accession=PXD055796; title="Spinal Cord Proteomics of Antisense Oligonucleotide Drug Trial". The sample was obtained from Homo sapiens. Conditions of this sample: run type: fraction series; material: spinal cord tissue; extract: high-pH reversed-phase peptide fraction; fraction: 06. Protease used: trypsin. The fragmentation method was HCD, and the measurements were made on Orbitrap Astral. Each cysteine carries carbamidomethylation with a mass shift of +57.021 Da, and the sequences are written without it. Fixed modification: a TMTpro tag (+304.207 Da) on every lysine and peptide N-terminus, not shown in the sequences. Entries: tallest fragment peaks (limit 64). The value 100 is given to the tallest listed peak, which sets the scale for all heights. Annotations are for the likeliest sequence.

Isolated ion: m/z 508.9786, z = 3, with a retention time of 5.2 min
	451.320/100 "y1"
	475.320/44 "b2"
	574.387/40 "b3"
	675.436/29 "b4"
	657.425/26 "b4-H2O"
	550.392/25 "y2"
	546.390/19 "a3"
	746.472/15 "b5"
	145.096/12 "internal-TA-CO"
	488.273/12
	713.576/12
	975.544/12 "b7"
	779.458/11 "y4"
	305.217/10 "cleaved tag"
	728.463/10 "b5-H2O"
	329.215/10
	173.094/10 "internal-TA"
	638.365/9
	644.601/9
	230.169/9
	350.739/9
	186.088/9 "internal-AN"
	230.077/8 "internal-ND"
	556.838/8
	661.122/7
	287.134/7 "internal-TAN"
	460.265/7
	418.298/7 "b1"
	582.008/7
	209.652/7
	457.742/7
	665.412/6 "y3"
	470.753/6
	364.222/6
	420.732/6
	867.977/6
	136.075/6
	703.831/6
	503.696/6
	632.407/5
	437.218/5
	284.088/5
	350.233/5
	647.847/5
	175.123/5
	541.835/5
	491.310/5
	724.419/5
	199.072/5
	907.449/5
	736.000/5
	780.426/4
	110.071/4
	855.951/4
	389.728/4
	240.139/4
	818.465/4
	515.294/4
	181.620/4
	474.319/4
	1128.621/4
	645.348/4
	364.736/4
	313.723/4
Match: LGVTANDVK
How sure: 99%
Chemical formula: C55[13C]14H119N13[15N]4O20
Calculated monoisotopic mass: 1523.9168 Da
Explained intensity: 60%
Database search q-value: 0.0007
Precursor neutral mass: 1523.914 Da
Residues whose order the peaks leave open: none